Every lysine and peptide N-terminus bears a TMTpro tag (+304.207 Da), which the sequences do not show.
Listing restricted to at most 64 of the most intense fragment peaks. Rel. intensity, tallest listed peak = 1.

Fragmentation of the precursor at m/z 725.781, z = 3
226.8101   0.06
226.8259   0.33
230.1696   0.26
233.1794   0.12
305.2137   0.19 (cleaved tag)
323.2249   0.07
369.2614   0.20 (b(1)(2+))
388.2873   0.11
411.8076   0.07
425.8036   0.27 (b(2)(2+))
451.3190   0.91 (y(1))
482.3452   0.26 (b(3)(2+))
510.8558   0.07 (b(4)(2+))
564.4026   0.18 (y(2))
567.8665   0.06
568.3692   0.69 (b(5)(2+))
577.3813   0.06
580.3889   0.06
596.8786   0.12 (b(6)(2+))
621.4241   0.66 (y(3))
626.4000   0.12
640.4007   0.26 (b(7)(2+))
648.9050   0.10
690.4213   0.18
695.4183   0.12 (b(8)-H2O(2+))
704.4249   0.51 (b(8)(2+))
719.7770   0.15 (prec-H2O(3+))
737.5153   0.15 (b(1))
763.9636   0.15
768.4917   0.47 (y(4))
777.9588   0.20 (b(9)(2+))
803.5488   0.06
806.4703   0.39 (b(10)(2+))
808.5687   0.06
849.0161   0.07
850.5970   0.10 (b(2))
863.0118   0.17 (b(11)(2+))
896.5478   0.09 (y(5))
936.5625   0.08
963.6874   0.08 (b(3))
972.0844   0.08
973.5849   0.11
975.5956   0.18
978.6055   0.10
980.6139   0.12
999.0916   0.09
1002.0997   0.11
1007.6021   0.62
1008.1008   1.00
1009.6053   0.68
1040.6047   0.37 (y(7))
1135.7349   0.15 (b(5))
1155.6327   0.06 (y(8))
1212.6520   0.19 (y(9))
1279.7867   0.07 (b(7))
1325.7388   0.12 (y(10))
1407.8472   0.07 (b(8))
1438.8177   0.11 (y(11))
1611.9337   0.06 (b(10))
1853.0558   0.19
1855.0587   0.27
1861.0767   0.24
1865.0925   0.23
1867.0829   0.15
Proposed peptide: KLLGDGSQFGIK, 99%
Modifications: only the fixed ones
Monoisotopic mass: 2174.3245 Da
Share of listed intensity explained: 55%
Backbone bonds with an ion: 11 of 11
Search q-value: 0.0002
Protein match: Glucose-1-phosphate thymidylyltransferase (rfbA, Q6MLY3)
Position in protein: 63-74
Species: Bdellovibrio bacteriovorus
Order not fixed by the main ion series: none

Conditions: The sample derives from Bdellovibrio bacteriovorus HD100. Sample details: strain: HD100 and K-12 MG1655; material: cell pellet; genotype: wild type; medium: Ca/HEPES buffer. Protease for the digest: trypsin. Spectra from Orbitrap Fusion Lumos.